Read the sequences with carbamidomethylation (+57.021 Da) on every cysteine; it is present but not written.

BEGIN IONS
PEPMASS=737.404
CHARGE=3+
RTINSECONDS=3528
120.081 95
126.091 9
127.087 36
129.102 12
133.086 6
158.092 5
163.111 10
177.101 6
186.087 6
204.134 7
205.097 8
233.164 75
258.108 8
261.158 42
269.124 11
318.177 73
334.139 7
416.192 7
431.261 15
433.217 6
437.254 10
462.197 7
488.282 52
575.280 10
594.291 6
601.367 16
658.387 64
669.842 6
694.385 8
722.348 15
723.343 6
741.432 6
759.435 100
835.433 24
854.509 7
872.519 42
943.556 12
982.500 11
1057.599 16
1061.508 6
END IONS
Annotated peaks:
y(2)+: 204.134
y(5)+: 431.261
y(6)+: 488.282
y(7)+: 601.367
y(8)+: 658.387
y(9)+: 759.435
y(10)+: 872.519
y(11)+: 943.556
y(12)+: 1057.599
b(2)+: 261.158
b(3)+: 318.177
b(5)+: 594.291
b(6)+: 722.348
b(7)+: 835.433
b(8)+: 982.500
b(11)++: 669.842
y(1)-H2O+: 129.102
y(10)-H2O+: 854.509
a(2)+: 233.164
internal NA-CO: 158.092
internal GF-CO: 177.101
internal NA: 186.087
internal GF: 205.097
internal EQ: 258.108
internal GFE: 334.139
internal FK(+43.01)N: 433.217
internal GFEQ: 462.197
Imm-F: 120.081
Best match: FLGFEQIFK(+43.01)NALTGLGIGGGK, probability 90%
Modified residues: carbamylation on K9; Calculated monoisotopic mass: 2209.1895 Da; Bonds covered: 15 of 20; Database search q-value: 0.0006; From protein: Glutamate dehydrogenase (gdhA, Q9L0F9); Protein positions: 121-141; Precursor neutral mass: 2209.190 Da

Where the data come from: Species: Streptomyces coelicolor. Recorded for this sample: strain: M145; material: mycelium cells; medium: TSB with 50 mM glucose; time: log phase, 2 days. Proteins were proteolysed with trypsin. The peptide ions were fragmented by HCD; the mass spectrometer was Q Exactive HF-X.